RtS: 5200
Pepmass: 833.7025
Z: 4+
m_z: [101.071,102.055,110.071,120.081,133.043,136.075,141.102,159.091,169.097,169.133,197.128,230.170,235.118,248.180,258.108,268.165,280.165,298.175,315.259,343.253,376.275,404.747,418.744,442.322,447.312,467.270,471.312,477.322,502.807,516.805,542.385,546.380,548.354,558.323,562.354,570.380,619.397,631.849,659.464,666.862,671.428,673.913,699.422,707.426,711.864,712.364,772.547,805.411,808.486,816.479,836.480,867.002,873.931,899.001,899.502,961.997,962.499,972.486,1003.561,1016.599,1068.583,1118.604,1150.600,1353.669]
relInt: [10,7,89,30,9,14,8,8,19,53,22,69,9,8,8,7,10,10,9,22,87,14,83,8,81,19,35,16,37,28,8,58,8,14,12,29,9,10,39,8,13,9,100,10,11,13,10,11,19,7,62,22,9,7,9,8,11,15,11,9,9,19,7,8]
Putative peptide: (tmt)-LQVEHPVTEC(cam)ITGLDLVQEM(ox)ILVAK(tmt) and a sodium ion in place of a proton (+21.982 Da), position not fixed by the fragments (prob. 90%)
Source protein: Propionyl-CoA carboxylase alpha chain, mitochondrial (Pcca, Q91ZA3)
Taxon: Mus musculus
Measured neutral mass: 3330.781 Da
Assigned peaks:
101.071 Q immonium
102.055 E immonium
110.071 H immonium
133.043 C(cam) immonium
169.133 internal PV-CO
197.128 internal PV
230.170 tag ion
235.118 internal HP
258.108 internal QE
280.165 internal PVT-H2O
298.175 internal PVT
315.259 a1
343.253 b1
376.275 y1
418.744 b5++
447.312 y2
467.270 b6++
471.312 b2
516.805 b7++
542.385 a3
546.380 y3
558.323 b8-H2O++
570.380 b3
631.849 b9++
659.464 y4
671.428 a4
699.422 b4
711.864 b10++
712.364 b10++ iso1
772.547 y5
808.486 a5
836.480 b5
867.002 y14-CH4SO++
899.001 y14++
899.502 y14++ iso1
972.486 b15++
1118.604 y18-CH4SO++
1150.600 y18++

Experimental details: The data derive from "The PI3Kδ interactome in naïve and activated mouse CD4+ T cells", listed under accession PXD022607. The biological material was derived from Mus musculus. Sample details: material: CD4+ T cell blasts; extract: streptavidin affinity purification; mixed: p110δ-AviTag vs control pull-down, unstimulated vs TCR-stimulated. Peptides were produced with trypsin as the protease. MS2 spectra: HCD, acquired on Q Exactive Plus.